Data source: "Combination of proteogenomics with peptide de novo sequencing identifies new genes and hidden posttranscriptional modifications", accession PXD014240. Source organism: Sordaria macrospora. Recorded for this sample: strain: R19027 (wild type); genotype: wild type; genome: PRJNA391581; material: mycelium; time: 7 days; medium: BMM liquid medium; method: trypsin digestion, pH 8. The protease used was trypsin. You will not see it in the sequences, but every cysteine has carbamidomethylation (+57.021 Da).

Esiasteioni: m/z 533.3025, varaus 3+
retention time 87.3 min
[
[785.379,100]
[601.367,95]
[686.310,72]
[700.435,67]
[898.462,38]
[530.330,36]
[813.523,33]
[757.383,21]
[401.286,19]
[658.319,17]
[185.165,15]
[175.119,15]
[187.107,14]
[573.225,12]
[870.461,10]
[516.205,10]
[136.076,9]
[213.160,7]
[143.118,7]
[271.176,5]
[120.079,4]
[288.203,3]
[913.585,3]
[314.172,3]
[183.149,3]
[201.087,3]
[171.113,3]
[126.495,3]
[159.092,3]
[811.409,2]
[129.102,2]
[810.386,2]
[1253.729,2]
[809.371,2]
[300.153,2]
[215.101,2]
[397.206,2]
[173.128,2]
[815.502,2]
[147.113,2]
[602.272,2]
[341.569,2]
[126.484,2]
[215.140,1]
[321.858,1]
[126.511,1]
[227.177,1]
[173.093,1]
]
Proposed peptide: DREN[Deamidated]GLVLVAEILR
Chance of being right: 0.95
Alternatives: none close
Modifications: deamidation on N4
Elemental formula: C69H120N20O23
Monoisotopic mass: 1596.8835 Da
Backbone bonds with an ion: 10 of 13
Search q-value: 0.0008
Protein: Uncharacterized protein (SMACR_03273, A0A8S9A4T7)
Species: Sordaria macrospora
Neutral mass: 1596.886 Da
Order taken from the database: D1-N4
Annotated peaks: y1 +R at 175.119 | y2 +L at 288.203 | y3 +I at 401.286 | y4 +E at 530.330 | y5 +A at 601.367 | y6 +V at 700.435 | y7 +L at 813.523 | b4 at 516.205 | b5 +G at 573.225 | b6 +L at 686.310 | b7 +V at 785.379 | b8 +L at 898.462 | y2-NH3 at 271.176 | a6 at 658.319 | a7 at 757.383 | int(GL-CO) at 143.118 | int(GL) at 171.113 | int(AE-CO) at 173.093 | int(LV-CO) at 185.165 | int(AE) at 201.087 | int(LV) at 213.160 | int(IL) at 227.177 | int(VAE) at 300.153 | int(AEI) at 314.172